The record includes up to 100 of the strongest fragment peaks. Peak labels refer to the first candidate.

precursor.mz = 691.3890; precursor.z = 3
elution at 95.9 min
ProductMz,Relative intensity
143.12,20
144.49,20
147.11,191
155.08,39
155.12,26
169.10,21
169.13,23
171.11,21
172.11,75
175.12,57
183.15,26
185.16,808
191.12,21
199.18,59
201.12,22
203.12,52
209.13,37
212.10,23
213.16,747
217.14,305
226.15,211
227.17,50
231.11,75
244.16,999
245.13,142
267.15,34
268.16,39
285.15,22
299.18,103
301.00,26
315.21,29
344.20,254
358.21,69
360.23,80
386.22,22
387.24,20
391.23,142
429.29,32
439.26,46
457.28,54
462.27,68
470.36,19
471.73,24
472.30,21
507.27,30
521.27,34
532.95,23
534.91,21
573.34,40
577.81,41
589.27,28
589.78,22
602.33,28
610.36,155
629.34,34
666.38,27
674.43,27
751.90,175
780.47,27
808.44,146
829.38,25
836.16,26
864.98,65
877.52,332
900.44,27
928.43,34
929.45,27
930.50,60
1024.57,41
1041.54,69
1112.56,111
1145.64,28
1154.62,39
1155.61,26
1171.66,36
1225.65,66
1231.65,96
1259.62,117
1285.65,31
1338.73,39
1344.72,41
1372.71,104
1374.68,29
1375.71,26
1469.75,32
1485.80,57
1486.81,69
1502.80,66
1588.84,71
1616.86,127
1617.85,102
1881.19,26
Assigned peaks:
147.11 y1 +K
244.16 y2 +P
391.23 y3 +F
462.27 y4 +A
674.43 y6 +VI
573.34 y10++
666.38 y12++ +AD
1502.80 y14 +GN
751.90 y14++
808.44 y15++ +L
864.98 y16++ +L
930.50 y17++ +M
213.16 b2 +IV
344.20 b3 +M
457.28 b4 +L
226.15 y2-H2O
386.22 y7-H2O++
185.16 a2
429.29 a4
143.12 int. LG-CO
171.11 int. LG
199.18 int. LL-CO
201.12 int. SI
203.12 int. VM-CO
217.14 int. ML-CO
227.17 int. LL
231.11 int. VM
245.13 int. ML
285.15 int. LGN
358.21 int. MLL
Call: IVMLLGNADSIRDVIAFPK
Estimated confidence: 0.99
Elemental formula: C94H158N24O26S; Error: -2.3 ppm; Matched intensity: 62%; Bond coverage: 11 of 18; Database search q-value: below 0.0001; Taxon: Nitrospira moscoviensis

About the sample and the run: The sample material stems from Nitrospira moscoviensis. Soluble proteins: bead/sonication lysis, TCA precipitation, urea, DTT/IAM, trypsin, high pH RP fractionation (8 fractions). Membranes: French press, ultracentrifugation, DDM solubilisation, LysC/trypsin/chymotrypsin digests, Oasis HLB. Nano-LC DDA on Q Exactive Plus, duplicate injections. Experimental condition: run type: fraction series; strain: M-1; genome: NZ_CP011801.1; material: cells; medium: NOB mineral salts medium with nitrite; setting: membrane bioreactor, steady state; extract: soluble protein fraction, high pH reversed-phase fractionated; fraction: high pH fraction 8. The enzyme used for digestion was trypsin.